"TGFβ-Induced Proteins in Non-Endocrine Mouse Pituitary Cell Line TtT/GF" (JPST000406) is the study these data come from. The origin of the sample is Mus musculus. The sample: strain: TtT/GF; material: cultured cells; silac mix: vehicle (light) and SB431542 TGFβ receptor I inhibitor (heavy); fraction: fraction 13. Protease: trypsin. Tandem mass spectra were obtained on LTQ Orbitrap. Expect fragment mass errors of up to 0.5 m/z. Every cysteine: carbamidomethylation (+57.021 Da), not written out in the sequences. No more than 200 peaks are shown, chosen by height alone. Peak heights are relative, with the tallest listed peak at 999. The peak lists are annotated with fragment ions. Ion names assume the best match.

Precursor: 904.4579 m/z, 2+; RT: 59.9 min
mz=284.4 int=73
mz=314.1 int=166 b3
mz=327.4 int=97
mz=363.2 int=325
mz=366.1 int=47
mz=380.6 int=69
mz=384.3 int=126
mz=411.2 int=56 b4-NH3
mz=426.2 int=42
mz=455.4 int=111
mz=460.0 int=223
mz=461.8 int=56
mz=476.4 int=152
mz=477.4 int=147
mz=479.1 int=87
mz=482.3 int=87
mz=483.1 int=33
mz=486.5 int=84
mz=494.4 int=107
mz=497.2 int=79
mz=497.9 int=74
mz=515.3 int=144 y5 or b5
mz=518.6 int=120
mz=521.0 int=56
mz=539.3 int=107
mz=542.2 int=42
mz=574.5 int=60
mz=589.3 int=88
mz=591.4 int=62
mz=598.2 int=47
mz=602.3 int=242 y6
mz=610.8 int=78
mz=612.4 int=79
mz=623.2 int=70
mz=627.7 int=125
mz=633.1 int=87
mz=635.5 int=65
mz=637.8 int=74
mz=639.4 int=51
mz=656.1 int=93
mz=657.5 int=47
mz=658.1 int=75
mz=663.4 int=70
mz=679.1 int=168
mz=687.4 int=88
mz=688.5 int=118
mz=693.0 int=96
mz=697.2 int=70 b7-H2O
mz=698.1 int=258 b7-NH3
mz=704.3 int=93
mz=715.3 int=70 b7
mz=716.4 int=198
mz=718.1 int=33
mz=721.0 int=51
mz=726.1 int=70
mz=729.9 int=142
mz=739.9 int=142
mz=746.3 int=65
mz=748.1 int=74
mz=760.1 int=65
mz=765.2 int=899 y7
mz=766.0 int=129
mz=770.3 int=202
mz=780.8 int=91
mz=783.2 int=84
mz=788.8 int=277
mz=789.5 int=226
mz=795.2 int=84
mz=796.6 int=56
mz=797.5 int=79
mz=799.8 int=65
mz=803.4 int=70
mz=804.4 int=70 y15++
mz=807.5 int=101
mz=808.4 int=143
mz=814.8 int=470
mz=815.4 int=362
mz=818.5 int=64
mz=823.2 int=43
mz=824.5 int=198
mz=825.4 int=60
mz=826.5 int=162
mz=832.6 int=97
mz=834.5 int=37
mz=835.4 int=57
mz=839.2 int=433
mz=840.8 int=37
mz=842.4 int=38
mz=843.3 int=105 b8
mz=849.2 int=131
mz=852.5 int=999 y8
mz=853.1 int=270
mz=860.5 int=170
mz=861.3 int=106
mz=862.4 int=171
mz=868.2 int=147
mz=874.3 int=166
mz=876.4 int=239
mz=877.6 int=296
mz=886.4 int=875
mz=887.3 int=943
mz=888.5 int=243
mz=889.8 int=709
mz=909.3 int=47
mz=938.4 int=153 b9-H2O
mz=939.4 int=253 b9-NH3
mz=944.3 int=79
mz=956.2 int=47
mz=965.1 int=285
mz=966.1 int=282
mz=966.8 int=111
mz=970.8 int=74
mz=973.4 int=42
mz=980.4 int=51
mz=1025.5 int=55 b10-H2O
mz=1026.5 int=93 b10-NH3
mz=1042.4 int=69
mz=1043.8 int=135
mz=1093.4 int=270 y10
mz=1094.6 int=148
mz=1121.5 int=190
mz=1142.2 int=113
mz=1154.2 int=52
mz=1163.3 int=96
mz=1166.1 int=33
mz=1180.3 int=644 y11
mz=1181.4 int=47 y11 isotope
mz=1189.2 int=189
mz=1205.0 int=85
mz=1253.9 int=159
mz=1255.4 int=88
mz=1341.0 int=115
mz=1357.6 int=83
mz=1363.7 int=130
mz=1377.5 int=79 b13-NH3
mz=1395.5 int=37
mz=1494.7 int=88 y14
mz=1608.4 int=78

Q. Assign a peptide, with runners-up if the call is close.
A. EALNSLSQLSYSTSSSK(+6.02)
ID confidence: confident, 99%
Alternative assignments: none close

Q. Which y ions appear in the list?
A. y6, y7, y8, y10, y11, y14 and y15.

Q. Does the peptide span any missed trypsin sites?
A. Missed cleavages: none.

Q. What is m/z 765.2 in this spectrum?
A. m/z 765.2 is y7: the last 7 residues (YSTSSSK), charge 1+.

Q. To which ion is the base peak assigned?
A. m/z 852.5 is labelled y8, which refers to the last 8 residues (SYSTSSSK), charge 1+.